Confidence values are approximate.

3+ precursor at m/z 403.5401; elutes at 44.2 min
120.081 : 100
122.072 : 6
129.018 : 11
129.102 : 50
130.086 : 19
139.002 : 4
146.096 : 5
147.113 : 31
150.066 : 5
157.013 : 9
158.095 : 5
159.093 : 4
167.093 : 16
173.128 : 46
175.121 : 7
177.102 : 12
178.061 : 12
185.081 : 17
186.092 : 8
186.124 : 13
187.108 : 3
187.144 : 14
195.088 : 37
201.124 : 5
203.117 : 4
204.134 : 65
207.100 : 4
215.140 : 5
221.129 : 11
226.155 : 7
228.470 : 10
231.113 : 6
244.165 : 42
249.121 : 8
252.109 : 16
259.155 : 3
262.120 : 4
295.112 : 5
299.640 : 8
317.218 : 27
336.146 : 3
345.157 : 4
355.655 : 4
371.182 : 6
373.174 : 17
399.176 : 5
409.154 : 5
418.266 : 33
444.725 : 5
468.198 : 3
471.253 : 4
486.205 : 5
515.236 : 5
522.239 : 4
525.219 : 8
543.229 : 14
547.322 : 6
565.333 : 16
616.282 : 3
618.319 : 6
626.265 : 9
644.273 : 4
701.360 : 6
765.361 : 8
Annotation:
mz,ion
147.113,y1 +K
204.134,y2 +G
317.218,y3 +L
418.266,y4 +T
565.333,y5 +F
195.088,b2 +GH
252.109,b3 +G
399.176,b4 +F
486.205,b5 +S
543.229,b6 +G
644.273,b7 +T
129.102,y1-18
130.086,y1-17
186.124,y2-18
187.108,y2-17
201.124,y4-17^2
547.322,y5-18
468.198,b5-18
525.219,b6-18
626.265,b7-18
167.093,a2
371.182,a4
515.236,a6
616.282,a7
187.144,internal TL-28
215.140,internal TL
221.129,internal TF-28
231.113,internal TF-18
249.121,internal TF
120.081,imm. F
Candidate sequences: {"GHGFSGTFTLGK": "very strong"}
Modifications: none | Monoisotopic mass: 1207.5986 Da | Mass error: -0.1 ppm | Intensity explained: 64% | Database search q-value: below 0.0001 | Order not shown by the fragments: G1-H2

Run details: Material from Homo sapiens was analysed. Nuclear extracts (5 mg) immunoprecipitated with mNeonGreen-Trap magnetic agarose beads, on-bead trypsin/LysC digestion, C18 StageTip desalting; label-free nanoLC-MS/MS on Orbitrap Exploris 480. Experimental condition: strain: HEK-293T; material: nuclear extract; extract: mNeonGreen-Trap immunoprecipitation. For digestion, trypsin was used. Mass spectrometer Orbitrap Exploris 480, fragmentation HCD.